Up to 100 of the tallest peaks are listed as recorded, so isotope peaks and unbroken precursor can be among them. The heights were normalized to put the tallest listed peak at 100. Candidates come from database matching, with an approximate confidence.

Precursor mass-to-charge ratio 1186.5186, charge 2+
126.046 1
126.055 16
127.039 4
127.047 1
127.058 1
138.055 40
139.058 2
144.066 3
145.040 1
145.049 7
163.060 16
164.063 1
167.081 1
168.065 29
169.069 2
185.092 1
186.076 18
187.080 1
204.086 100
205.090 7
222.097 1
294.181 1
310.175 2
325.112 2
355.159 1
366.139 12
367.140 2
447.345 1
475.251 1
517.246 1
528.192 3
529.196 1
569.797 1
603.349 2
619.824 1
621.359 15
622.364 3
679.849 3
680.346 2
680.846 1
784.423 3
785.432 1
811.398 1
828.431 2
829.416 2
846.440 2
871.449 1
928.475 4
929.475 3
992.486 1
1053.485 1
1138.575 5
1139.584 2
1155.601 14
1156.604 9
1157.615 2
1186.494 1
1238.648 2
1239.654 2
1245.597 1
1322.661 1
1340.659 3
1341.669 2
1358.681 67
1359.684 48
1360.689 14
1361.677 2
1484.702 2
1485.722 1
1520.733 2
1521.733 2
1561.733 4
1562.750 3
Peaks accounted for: HexNAc fragment 138.055; HexNAc fragment isotope 139.058; HexNAc fragment 144.066; HexNAc-2H2O 168.065; HexNAc-2H2O isotope 169.069; HexNAc-H2O 186.076; HexNAc-H2O isotope 187.080; HexNAc 204.086; HexNAc isotope 205.090; y2 310.175; HexHexNAc 366.139; HexHexNAc isotope 367.140; int(YPTI) 475.251; Hex2HexNAc 528.192; Hex2HexNAc isotope 529.196; y5-H2O 603.349; y5 621.359; y5 isotope 622.364; Y1^2+ 679.849; Y1^2+ isotope 680.346; Y1^2+ 2nd isotope 680.846; y6 784.423; y6 isotope 785.432; b8-H2O 828.431; b8 846.440; y8 928.475; y8 isotope 929.475; Y0 1155.601; Y0 isotope 1156.604; Y0 2nd isotope 1157.615; Y1 1358.681; Y1 isotope 1359.684; Y1 2nd isotope 1360.689
Candidate: IN[Glycan:HexNAc2Hex5]GSYPTIYK - fairly confident
PTMs: an N-glycan of composition HexNAc2Hex5 on N2
Calculated mass: 2371.0200 Da
Precursor mass error: +1.1 ppm
Matched intensity: 82%
From protein: Ectonucleotide pyrophosphatase/phosphodiesterase 3 (ENPP3, A0A8C6V7L7)
Order taken from the database: I1-N2, G3-S4, P6-I8, Y9-K10

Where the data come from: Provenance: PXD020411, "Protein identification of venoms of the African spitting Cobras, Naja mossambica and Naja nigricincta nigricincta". The study covers Naja mossambica and Naja nigricincta nigricincta. Recorded for this sample: material: venom; extract: unstained SDS-PAGE, in-gel trypsin digestion; method: DDA re-run with precursor exclusion list. The digesting enzyme was trypsin.